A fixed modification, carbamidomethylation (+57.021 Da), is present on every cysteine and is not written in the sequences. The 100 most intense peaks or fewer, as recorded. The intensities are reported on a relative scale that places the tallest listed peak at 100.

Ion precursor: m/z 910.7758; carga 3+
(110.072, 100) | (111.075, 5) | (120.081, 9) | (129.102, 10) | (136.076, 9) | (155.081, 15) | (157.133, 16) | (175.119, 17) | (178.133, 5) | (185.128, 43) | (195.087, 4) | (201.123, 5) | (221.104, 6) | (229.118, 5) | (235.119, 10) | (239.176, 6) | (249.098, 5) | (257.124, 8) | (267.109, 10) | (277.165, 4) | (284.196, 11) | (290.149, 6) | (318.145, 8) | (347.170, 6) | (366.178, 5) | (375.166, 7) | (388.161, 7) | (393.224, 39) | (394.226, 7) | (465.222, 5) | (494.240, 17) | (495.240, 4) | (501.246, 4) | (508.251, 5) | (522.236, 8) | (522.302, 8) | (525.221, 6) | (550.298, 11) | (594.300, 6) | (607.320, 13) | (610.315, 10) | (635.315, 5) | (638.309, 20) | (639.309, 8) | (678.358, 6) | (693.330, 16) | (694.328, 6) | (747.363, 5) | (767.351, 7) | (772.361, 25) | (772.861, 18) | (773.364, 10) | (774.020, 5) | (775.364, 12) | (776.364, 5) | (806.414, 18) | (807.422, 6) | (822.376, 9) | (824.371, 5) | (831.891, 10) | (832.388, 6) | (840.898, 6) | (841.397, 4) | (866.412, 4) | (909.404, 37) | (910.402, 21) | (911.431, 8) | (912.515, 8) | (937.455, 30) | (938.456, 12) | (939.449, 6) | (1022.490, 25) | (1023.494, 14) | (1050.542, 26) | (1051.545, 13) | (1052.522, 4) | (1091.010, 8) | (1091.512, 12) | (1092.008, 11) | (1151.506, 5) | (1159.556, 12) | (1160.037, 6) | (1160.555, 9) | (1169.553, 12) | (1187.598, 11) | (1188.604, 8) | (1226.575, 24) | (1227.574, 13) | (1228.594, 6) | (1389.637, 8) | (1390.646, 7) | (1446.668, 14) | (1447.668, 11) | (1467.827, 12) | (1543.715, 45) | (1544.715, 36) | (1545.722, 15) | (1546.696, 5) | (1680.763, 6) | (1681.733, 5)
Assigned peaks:
y1: 175.119
y3: 393.224
y4: 508.251
y5(2+): 290.149
y6: 693.330
y6(2+): 347.170
y7: 822.376
y9: 1022.490
y10: 1169.553
y11: 1226.575
y12: 1389.637
y13: 1446.668
y14: 1543.715
y14(2+): 772.361
y15: 1680.763
y15(2+): 840.898
y20(2+): 1091.010
y21(2+): 1159.556
b2: 185.128
b3: 284.196
b5: 550.298
b6: 607.320
b7: 678.358
b8: 806.414
b9: 937.455
b10: 1050.542
b11: 1187.598
b11(2+): 594.300
y15-H2O(2+): 831.891
a2: 157.133
a5: 522.302
int PG: 155.081
int HG: 195.087
int LS: 201.123
int VE: 229.118
int HP: 235.119
int EH-H2O: 249.098
int GAQ: 257.124
int EH: 267.109
int PGY: 318.145
int VEH: 366.178
int PGYG: 375.166
int PGYGF: 522.236
int PGYGFL: 635.315
immonium H: 110.072
immonium F: 120.081
immonium Y: 136.076
immonium H 13C: 111.075
y3 13C: 394.226
y6 13C: 694.328
y14(2+) 13C: 772.861
y14(2+) 13C2: 773.364
b8 13C: 807.422
y15-H2O(2+) 13C: 832.388
y15(2+) 13C: 841.397
b9 13C: 938.456
y9 13C: 1023.494
b10 13C: 1051.545
y20(2+) 13C: 1091.512
y20(2+) 13C2: 1092.008
b11 13C: 1188.604
y11 13C: 1227.574
y12 13C: 1390.646
y13 13C: 1447.668
y14 13C: 1544.715
y14 13C2: 1545.722
Peptide: IAVEHGAQMIHPGYGFLSENADFAR, 99%
Elemental formula: C122H180N34O36S | Precursor mass error: +1.3 ppm | Matched intensity: 76% | Protein: Pyruvate carboxylase (suc, Q7SHV6) | Position in protein: 108-132 | Species: Neurospora crassa | Order not shown by the fragments: I1-A2, L17-S18, F23-A24

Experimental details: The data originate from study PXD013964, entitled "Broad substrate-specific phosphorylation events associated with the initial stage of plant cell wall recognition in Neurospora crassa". Sampled organism(s): Neurospora crassa. Experimental condition: strain: FGSC 2489; genotype: wild type; medium: Vogel's salts, pre-grown on 2% sucrose; treatment: glucomannodextrins; dose: 2 mM; time: 2 minute. For digestion, trypsin was used. Acquired on Q Exactive.